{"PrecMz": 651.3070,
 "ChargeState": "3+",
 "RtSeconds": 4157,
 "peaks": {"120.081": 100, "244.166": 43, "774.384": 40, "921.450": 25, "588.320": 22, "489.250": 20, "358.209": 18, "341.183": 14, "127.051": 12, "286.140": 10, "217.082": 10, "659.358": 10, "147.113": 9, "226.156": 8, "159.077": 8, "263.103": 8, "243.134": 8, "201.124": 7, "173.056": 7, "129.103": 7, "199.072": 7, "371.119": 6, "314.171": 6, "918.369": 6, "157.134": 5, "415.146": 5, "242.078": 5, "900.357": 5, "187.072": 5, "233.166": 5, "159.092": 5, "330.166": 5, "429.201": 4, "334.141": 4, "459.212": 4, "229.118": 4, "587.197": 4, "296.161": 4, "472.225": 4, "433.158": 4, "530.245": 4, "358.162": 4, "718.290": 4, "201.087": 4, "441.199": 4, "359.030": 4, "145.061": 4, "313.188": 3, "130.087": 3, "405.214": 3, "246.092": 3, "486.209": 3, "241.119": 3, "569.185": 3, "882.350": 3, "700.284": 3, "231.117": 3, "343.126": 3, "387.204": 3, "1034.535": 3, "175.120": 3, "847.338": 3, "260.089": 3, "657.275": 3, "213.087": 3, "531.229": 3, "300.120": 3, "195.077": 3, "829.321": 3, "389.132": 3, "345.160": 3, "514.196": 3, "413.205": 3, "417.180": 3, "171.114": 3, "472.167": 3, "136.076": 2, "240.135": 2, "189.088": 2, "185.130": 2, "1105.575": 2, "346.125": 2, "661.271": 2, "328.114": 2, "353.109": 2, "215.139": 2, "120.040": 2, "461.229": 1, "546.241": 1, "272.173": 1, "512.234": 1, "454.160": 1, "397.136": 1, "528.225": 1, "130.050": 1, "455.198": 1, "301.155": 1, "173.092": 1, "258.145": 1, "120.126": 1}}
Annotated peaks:
120.081	imm(F)
129.103	y1-H2O
130.087	y1-NH3
145.061	a2
147.113	y1
157.134	internal-AL-CO
159.077	internal-N[Deamidated]A-CO
171.114	internal-AV
173.056	b2
173.092	internal-EA-CO
185.130	internal-AL
187.072	internal-N[Deamidated]A
189.088	internal-SE-CO
199.072	internal-SE-H2O
201.087	internal-EA
201.124	internal-DL-CO
215.139	internal-LE-CO
217.082	internal-SE
226.156	y2-H2O
229.118	internal-DL
231.117	internal-VM
242.078	b3-H2O
243.134	internal-LE
244.166	y2
246.092	internal-MN
260.089	b3
263.103	internal-FN[Deamidated]
286.140	internal-N[Deamidated]AV
296.161	internal-LEA-H2O
314.171	internal-LEA
328.114	internal-ETD-H2O
330.166	internal-TDL
334.141	internal-FN[Deamidated]A
341.183	y3-NH3
345.160	internal-VMN
346.125	internal-ETD
358.162	internal-DLE
358.209	y3
371.119	b4-H2O
389.132	b4
417.180	internal-N[Deamidated]AVM
429.201	internal-DLEA
433.158	internal-DSET
459.212	internal-ETDL
461.229	y8 2+
472.167	b5-H2O
472.225	y4-NH3
489.250	y4
587.197	b6-H2O
588.320	y5
659.358	y6
700.284	b7-H2O
718.290	b7
774.384	y7
829.321	b8-H2O
847.338	b8
900.357	b9-H2O
918.369	b9
921.450	y8
1034.535	y9
1105.575	y10
Putative peptide: GDSETDLEALFN[Deamidated]AVMNPK, probability 99%
PTMs: deamidation on N12
Taxon: Homo sapiens

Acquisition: The sample analysed here came from Homo sapiens. Sample details: strain: HEK293T; material: cells; genotype: Flag-YAP with HA-TAK1 kinase-dead overexpression; extract: anti-Flag immunoprecipitate (YAP). The sample was digested using trypsin. These are HCD spectra acquired on LTQ Orbitrap Elite.